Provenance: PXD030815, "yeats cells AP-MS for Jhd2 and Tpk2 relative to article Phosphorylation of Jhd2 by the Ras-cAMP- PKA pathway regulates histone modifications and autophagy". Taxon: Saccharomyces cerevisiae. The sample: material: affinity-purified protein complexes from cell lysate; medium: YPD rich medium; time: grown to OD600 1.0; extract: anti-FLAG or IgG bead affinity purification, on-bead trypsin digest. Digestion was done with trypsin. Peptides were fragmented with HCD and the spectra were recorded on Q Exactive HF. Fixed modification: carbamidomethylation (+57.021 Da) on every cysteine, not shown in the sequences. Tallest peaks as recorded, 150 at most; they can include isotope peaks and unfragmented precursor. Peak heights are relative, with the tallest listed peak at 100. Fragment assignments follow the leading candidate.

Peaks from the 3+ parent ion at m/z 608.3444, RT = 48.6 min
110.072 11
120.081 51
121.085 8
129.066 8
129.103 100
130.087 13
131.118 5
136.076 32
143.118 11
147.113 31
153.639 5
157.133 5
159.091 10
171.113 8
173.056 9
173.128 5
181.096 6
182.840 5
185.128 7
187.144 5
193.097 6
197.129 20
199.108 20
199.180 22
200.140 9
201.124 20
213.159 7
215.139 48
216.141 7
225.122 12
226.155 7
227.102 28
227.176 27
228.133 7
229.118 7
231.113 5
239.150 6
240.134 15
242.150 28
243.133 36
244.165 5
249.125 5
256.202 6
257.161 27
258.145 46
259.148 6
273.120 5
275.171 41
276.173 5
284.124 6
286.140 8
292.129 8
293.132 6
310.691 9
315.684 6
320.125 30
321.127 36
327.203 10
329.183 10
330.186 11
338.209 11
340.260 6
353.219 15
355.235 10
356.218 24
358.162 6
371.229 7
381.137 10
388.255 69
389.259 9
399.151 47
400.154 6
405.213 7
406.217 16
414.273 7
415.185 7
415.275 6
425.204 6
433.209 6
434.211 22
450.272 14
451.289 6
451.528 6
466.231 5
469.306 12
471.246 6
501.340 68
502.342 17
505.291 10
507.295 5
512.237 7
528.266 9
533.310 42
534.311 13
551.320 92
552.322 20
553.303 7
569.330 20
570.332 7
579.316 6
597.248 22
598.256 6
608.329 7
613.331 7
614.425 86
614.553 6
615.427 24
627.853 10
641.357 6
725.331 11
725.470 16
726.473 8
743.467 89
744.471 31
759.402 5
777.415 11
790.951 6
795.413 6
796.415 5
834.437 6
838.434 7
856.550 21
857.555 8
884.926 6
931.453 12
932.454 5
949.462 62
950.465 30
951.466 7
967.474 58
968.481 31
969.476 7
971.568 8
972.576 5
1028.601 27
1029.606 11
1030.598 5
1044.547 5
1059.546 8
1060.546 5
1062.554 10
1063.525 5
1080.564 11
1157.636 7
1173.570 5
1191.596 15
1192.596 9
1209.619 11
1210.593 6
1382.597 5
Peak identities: 147.113 y1 +K | 275.171 y2 +Q | 388.255 y3 +L | 501.340 y4 +L | 614.425 y5 +I | 743.467 y6 +E | 856.550 y7 +L | 1028.601 y9 +GD | 1157.636 y10 +E | 627.853 y11(2+) +P | 790.951 y14(2+) +KPT | 243.133 b2 +EL | 371.229 b3 +K | 569.330 b5 +PT | 967.474 b9 | 1080.564 b10 +L | 129.103 y1-H2O | 130.087 y1-NH3 | 257.161 y2-H2O | 258.145 y2-NH3 | 225.122 b2-H2O | 353.219 b3-H2O | 450.272 b4-H2O | 551.320 b5-H2O | 777.415 b7-H2O | 834.437 b8-H2O | 949.462 b9-H2O | 1062.554 b10-H2O | 1063.525 b10-NH3 | 1191.596 b11-H2O | 215.139 a2 | 171.113 int PT-CO | 173.056 int GD | 181.096 int PT-H2O | 199.108 int PT | 199.180 int IL-CO | 201.124 int DL-CO | 226.155 int KP | 227.102 int PE | 227.176 int IL | 229.118 int DL | 242.150 int LQ | 284.124 int PEG | 286.140 int GDL | 327.203 int KPT | 338.209 int LEI-H2O | 340.260 int ILL | 355.235 int LLQ | 356.218 int LEI | 358.162 int DLE | 399.151 int PEGD | 415.185 int EGDL | 425.204 int PTPE | 469.306 int LEIL | 471.246 int DLEI | 512.237 int PEGDL | 597.248 int PTPEGD | 216.141 a2 isotope | 259.148 y2-NH3 isotope | 276.173 y2 isotope | 389.259 y3 isotope | 400.154 int PEGD isotope | 502.342 y4 isotope | 552.322 b5-H2O isotope | 570.332 b5 isotope | 598.256 int PTPEGD isotope | 615.427 y5 isotope | 744.471 y6 isotope | 857.555 y7 isotope | 950.465 b9-H2O isotope | 951.466 b9-H2O 2nd isotope | 968.481 b9 isotope | 969.476 b9 2nd isotope | 1029.606 y9 isotope | 1192.596 b11-H2O isotope
Top candidate: ELKPTPEGDLEILLQK (prob. 0.99)
Modified residues: none; Formula: C82H139N19O27; Precursor mass error: +1.4 ppm; Matched intensity: 70%; Cleavages seen: 12 of 15; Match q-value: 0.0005; Taxon: Bos taurus; Residues the ladder does not order: E1-L2, P4-T5, G8-D9